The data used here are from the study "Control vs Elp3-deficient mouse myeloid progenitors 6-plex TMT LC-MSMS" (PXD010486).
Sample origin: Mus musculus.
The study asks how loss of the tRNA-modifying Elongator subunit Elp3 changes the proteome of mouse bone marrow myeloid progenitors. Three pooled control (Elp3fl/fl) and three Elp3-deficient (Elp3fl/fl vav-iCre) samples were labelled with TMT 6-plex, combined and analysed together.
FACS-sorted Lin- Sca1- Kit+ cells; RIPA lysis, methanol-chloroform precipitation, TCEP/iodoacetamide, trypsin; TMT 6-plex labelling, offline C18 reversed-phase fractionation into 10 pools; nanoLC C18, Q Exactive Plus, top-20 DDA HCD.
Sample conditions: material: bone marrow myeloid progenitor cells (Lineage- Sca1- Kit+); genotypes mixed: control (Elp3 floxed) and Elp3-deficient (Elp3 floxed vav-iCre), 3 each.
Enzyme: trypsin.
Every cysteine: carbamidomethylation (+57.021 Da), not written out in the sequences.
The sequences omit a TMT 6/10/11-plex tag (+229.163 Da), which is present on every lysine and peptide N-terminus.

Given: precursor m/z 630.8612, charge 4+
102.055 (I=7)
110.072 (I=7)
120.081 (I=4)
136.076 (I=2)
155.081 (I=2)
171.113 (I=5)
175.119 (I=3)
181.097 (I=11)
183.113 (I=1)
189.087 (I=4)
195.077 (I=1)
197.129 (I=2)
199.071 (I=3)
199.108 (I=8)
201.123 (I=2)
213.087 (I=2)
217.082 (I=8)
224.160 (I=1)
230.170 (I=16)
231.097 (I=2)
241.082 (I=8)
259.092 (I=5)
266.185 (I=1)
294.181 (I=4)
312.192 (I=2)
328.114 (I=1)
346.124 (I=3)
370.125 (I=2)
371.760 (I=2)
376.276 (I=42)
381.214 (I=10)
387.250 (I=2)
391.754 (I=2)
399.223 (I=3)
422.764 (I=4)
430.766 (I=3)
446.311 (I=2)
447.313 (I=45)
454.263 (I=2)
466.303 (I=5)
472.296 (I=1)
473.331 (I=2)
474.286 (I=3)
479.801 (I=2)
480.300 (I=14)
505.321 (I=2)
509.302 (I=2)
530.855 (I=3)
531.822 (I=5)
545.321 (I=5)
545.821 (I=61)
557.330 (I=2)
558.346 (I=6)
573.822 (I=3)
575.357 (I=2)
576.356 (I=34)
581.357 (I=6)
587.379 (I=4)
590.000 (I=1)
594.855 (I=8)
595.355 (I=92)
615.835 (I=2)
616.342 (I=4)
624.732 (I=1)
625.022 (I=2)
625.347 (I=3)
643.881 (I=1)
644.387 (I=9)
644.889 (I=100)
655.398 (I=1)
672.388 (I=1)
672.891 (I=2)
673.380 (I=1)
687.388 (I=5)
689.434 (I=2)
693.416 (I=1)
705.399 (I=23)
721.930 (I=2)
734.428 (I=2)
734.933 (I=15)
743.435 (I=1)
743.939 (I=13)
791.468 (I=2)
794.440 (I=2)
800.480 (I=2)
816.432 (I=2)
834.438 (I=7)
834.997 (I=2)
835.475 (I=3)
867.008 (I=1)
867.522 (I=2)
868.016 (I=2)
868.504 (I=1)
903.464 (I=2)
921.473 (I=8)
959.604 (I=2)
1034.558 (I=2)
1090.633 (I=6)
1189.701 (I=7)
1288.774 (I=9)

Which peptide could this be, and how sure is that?
KGESVMVVPTLSEEEAK
Confidence: 0.99

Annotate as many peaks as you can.
102.055: E immonium, 171.113: int PT-CO, 181.097: int PT-H2O, 183.113: int LS-H2O, 189.087: int ES-CO, 197.129: int VP, 199.071: int ES-H2O, 199.108: int PT, 201.123: int LS, 217.082: int ES, 224.160: y2++, 230.170: tag ion, 231.097: int EE-CO, 241.082: int EE-H2O, 259.092: int EE, 294.181: int PTL-H2O, 312.192: int PTL, 328.114: int SEE-H2O, 346.124: int SEE, 376.276: y1, 387.250: b3++, 399.223: int PTLS, 430.766: b4++, 447.313: y2, 480.300: b5++, 545.821: b6++, 558.346: y3-H2O, 576.356: y3, 595.355: b7++, 644.889: b8++, 687.388: y4-H2O, 693.416: b9++, 705.399: y4, 734.933: b10-H2O++, 743.939: b10++, 800.480: b11++, 816.432: y5-H2O, 834.438: y5, 834.997: b12-H2O++, 903.464: y6-H2O, 921.473: y6, 1034.558: y7, 1090.633: b6, 1189.701: b7, 1288.774: b8